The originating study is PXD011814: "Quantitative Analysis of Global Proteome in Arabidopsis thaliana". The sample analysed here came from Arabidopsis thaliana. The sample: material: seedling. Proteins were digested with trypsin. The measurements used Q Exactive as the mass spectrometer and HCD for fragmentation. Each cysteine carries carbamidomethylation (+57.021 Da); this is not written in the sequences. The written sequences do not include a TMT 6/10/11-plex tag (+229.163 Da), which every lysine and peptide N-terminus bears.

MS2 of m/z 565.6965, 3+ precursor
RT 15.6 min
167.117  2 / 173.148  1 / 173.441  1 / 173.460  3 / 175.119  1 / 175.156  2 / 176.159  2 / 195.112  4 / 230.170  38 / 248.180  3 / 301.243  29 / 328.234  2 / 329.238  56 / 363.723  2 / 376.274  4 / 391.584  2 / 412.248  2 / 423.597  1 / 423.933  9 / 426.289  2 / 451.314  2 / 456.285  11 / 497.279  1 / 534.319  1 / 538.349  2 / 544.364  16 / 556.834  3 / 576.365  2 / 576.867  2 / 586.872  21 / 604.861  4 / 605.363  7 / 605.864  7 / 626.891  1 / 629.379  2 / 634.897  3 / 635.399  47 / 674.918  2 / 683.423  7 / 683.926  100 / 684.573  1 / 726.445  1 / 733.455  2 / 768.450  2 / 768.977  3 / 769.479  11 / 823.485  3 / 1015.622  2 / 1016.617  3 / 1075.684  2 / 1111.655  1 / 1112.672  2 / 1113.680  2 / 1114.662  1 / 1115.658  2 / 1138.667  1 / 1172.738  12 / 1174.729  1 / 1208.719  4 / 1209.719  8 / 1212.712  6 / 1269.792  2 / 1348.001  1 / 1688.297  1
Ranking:
1. VPPPSSKPAK [near certain]
PTMs: only the fixed ones
Elemental formula: C70[13C]12H138N15[15N]3O19
Theoretical neutral mass: 1694.0699 Da
Precursor mass error: -1.3 ppm
Share of listed intensity explained: 77%
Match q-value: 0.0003
Observed mass: 1694.068 Da
Residues whose order the peaks leave open: P8-A9
Fragment annotation: 683.926: y9++, 329.238: b1+, 635.399: y8++, 230.170: cleaved tag, 301.243: a1+, 586.872: y7++, 544.364: y3+, 1172.738: y7+, 456.285: y9+++, 423.933: y8+++, 376.274: y1+, 195.112: int. PP, 823.485: int. PPPSSK, 629.379: int. PSSK, 538.349: y6++, 167.117: int. PP-CO, 576.867: b7++ isotope, 576.365: b7++, 1269.792: y8+, 391.584: y7+++, 426.289: b2+, 1075.684: y6+, 451.314: y4++, 674.918: y9-H2O++, 626.891: y8-NH3++